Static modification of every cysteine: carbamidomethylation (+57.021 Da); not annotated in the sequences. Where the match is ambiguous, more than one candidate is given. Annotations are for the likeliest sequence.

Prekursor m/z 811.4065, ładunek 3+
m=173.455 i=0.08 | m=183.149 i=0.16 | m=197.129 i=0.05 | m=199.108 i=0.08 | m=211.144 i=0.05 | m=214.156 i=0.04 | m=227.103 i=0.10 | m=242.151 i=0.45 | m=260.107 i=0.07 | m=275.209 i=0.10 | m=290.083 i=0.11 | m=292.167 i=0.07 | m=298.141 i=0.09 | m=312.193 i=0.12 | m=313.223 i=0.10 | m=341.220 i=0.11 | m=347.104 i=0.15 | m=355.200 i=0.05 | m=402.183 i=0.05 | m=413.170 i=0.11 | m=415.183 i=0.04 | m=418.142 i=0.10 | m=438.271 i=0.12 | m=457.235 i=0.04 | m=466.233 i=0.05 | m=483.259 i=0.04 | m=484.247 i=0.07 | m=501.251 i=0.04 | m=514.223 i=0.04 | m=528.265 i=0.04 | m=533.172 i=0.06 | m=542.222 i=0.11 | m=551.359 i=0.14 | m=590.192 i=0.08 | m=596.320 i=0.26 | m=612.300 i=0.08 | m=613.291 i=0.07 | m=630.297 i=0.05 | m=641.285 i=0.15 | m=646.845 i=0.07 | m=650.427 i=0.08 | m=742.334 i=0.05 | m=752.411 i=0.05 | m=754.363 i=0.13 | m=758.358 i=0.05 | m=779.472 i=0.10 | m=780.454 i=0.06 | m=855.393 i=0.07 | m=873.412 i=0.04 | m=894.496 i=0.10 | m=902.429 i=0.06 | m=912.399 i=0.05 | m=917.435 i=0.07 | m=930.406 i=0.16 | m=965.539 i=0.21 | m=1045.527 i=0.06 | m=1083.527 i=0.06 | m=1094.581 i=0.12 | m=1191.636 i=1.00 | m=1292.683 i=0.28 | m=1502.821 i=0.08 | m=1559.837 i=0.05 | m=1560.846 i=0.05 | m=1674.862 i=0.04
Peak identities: 1191.636: y_10, 242.151: b_3, 1292.683: y_11, 596.320: y_10^2+, 965.539: y_8, 930.406: b_10, 183.149: internal-PI-CO, 641.285: internal-PEADEV, 347.104: internal-CEG, 551.359: y_4, 1094.581: y_9, 438.271: y_3, 312.193: internal-PIT, 413.170: internal-PEAD, 341.220: b_4, 290.083: internal-CE, 894.496: y_7, 275.209: y_2, 779.472: y_6, 418.142: internal-CEGA, 227.103: internal-PE, 313.223: a_4, 298.141: internal-PEA, 1502.821: y_13, 199.108: internal-TP, 650.427: y_5, 646.845: y_11^2+, 260.107: internal-VC, 292.167: internal-YK, 1560.846: y_14 M+1, 758.358: b_8, 1559.837: y_14, 211.144: internal-PI, 630.297: b_6, 912.399: b_10-H2O, 214.156: a_3, 501.251: b_5, 415.183: internal-ADEV, 1674.862: y_15, 457.235: internal-DEVL
Leading candidate: AGIVCEGAN(+0.98)GPITPEADEVLYKK [95%]
Modified residues: deamidation on N9; Chemical formula: C106H170N26O37S; Precursor error: +1.5 ppm; Explained intensity: 78%; Bonds covered: 17 of 22; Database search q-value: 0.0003; Protein match: Glutamate dehydrogenase (gluD, D5RE87); Residues: 314-336; Species: Fusobacterium nucleatum; Measured neutral mass: 2431.198 Da

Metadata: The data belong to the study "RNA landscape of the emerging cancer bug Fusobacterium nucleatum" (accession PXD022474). The sample derives from Fusobacterium nucleatum subsp. nucleatum ATCC 23726. Experimental condition: strain: ATCC 23726. Protease for the digest: trypsin. How were the spectra acquired? On Orbitrap Fusion, using HCD.